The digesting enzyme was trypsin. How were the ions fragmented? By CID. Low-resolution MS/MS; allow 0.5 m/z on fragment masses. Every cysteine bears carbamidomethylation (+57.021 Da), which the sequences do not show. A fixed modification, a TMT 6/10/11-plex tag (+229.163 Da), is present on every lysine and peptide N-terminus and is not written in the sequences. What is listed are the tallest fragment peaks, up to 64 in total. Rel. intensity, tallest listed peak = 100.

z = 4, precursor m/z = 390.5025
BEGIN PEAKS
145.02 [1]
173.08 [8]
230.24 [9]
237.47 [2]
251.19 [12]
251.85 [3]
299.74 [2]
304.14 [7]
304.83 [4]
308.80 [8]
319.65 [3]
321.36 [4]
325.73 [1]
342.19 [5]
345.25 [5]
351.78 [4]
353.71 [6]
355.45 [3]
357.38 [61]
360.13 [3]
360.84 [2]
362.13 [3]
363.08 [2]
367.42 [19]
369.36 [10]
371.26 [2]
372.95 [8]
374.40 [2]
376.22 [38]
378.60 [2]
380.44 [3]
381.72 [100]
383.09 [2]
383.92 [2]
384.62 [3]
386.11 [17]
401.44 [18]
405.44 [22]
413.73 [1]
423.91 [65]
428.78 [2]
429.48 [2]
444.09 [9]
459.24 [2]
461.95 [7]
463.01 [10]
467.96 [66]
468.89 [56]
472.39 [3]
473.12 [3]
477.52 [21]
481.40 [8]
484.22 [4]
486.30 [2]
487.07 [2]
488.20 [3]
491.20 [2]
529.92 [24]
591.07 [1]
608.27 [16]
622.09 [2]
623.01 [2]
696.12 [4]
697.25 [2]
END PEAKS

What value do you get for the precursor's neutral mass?
1557.981 Da, found by subtracting 1.00728 from the m/z and multiplying the difference by 4.

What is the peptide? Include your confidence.
DRPDIKK
How sure: firm, 99%

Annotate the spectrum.
y1 at 376.22, y2^2+ at 367.42, y3^2+ at 423.91, y4^2+ at 481.40, y5^2+ at 529.92, y6^2+ at 608.27, b1 at 345.25, b1^2+ at 173.08, b2^2+ at 251.19, b4^2+ at 357.38, b2-17 at 484.22, precursor-18^4+ at 386.11

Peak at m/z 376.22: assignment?
The signal at m/z 376.22 corresponds to y1, namely the last residue (K), charge 1+.

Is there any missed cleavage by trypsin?
Missed cleavage count: 1; located after K6.

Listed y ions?
y1, y2, y3, y4, y5 and y6.

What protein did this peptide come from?
Nebulette (Nebl, Q0II04), residues 178 to 184 (shared; other genes: 3).